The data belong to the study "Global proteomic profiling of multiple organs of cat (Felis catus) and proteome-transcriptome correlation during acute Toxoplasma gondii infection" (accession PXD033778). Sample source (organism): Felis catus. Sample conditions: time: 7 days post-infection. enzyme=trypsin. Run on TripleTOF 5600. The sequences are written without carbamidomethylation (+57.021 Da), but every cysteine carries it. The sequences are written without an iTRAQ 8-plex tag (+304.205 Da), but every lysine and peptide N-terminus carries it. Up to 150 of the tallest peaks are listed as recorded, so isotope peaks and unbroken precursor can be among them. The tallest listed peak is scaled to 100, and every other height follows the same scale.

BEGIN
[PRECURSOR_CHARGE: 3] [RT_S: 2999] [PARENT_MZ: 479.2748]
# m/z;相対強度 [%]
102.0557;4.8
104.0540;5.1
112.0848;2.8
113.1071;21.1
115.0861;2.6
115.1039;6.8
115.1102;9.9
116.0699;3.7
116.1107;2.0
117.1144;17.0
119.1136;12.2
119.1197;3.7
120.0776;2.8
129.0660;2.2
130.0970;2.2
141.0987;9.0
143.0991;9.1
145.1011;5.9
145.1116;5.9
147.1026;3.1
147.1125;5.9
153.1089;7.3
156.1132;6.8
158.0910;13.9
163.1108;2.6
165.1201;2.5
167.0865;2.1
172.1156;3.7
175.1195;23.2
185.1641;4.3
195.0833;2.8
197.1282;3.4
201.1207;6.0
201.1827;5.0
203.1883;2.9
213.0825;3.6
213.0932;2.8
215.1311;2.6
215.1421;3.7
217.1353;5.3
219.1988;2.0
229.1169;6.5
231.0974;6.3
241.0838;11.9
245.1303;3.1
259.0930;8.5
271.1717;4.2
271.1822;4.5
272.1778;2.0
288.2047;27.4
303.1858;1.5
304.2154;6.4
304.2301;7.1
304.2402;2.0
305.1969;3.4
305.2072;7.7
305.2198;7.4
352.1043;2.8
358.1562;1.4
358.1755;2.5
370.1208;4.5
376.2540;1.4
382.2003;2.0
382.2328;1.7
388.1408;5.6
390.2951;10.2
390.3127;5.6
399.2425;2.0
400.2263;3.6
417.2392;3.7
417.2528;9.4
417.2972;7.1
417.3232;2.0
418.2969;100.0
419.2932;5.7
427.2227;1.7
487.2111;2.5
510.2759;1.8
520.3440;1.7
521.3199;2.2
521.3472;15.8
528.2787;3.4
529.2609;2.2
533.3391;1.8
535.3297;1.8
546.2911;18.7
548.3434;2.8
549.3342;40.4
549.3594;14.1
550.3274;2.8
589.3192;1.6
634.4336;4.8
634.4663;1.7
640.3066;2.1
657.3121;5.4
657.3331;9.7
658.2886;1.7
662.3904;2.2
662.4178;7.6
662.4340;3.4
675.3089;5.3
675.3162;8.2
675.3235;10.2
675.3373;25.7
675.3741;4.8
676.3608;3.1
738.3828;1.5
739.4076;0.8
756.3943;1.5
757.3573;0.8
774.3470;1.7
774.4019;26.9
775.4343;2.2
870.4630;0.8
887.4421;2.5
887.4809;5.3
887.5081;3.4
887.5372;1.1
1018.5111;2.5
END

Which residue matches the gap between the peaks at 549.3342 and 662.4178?
The peaks are 113.0836 apart, matching leucine or isoleucine (L/I) with residue mass 113.0841.

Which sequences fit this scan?
LMLVEEELR, probability 99%

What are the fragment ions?
102.0557 imm. E; 104.0540 imm. M; 113.1071 tag reporter; 115.1039 tag reporter; 115.1102 tag reporter; 116.1107 tag reporter; 117.1144 tag reporter; 119.1136 tag reporter; 119.1197 tag reporter; 158.0910 y1-17; 175.1195 y1; 217.1353 internal ML-28; 229.1169 internal VE; 231.0974 internal EE-28; 241.0838 internal EE-18; 245.1303 internal ML; 259.0930 internal EE; 271.1717 y2-17; 288.2047 y2; 390.2951 a1; 399.2425 y3-18; 400.2263 y3-17; 417.2392 y3; 418.2969 b1; 521.3472 a2; 528.2787 y4-18; 529.2609 y4-17; 546.2911 y4; 549.3342 b2; 634.4336 a3; 657.3121 y5-18; 662.4178 b3; 675.3373 y5; 756.3943 y6-18; 774.4019 y6; 870.4630 y7-17; 887.4809 y7; 1018.5111 y8

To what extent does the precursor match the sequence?
The deviation from the calculated m/z of 479.2759 is -2.3 ppm.